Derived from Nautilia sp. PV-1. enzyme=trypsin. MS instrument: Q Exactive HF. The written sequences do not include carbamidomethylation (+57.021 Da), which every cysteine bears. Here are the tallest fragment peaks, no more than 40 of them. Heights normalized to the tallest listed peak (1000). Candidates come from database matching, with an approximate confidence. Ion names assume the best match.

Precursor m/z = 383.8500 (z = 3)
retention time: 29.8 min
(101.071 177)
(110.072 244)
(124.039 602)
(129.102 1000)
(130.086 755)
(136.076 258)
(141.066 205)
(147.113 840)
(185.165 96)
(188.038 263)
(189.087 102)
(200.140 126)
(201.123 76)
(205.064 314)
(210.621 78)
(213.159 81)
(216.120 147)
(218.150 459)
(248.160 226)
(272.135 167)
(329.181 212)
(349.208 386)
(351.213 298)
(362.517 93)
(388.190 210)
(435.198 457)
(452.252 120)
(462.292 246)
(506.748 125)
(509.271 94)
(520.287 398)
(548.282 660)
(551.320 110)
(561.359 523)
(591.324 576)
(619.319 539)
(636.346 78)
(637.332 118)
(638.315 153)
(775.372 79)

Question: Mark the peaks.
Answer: {"147.113": "y1", "218.150": "y2", "509.271": "y4", "638.315": "y5", "775.372": "y6", "388.190": "y6²⁺", "129.102": "y1-H2O", "130.086": "y1-NH3", "200.140": "y2-H2O", "201.123": "y2-NH3", "329.181": "y3-NH3", "362.517": "precursor-CH4SO³⁺", "101.071": "Imm-Q", "110.072": "Imm-H", "136.076": "Imm-Y"}

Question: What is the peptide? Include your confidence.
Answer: {"M(ox)NIHEYQAK": "99%"}

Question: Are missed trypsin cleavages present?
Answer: Missed cleavages: none.